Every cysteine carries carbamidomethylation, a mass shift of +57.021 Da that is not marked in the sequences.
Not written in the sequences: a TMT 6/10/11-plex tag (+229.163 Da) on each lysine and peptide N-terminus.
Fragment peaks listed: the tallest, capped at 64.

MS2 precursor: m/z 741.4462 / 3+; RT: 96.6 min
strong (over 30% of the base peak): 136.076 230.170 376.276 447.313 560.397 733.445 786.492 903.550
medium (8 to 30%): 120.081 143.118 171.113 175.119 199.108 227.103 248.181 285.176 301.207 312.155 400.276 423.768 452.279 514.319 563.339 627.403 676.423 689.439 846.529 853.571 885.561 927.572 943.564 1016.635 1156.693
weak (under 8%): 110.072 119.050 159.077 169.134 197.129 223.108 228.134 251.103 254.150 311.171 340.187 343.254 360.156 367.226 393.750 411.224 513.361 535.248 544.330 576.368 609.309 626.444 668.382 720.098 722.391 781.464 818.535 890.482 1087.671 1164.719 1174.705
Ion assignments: 376.276 is y1 +K, 447.313 is y2 +A, 560.397 is y3 +L, 689.439 is y4 +E, 786.492 is y5 +P, 393.750 is y5++, 885.561 is y6 +V, 301.207 is b1 +A, 400.276 is b2 +V, 563.339 is b3 +Y, 676.423 is b4 +L, 733.445 is b5 +G, 846.529 is b6 +I, 903.550 is b7 +G, 1016.635 is b8 +L, 1087.671 is b9 +A, 1174.705 is b10 +S, 1156.693 is b10-H2O, 818.535 is a6, 143.118 is internal LG-CO, 159.077 is internal AS, 169.134 is internal VP-CO, 171.113 is internal LG, 197.129 is internal VP, 199.108 is internal PE-CO, 223.108 is internal SY-CO, 227.103 is internal PE, 228.134 is internal GIG, 251.103 is internal SY, 340.187 is internal PEL, 411.224 is internal PELA, 136.076 is imm Y, 230.170 is intact tag
Candidate: AVYLGIGLASYVPELAK, almost certain, 99%
Error: +1.8 ppm | Matched intensity: 72% | Bond coverage: 16 of 16 | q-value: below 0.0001 | Observed mass: 2221.317 Da | Order taken from the database: none

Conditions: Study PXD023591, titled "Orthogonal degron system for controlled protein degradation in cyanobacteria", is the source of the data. Sample source (organism): Synechococcus elongatus PCC 7942 = FACHB-805. Experimental condition: strain: PCC 7942; method: TMT labelling, nanoLC-MS/MS Q Exactive HF-X, HCD DDA; mixed conditions: uninduced, 2 h induced, 4 h induced degron system (3 replicates each). Digest: trypsin.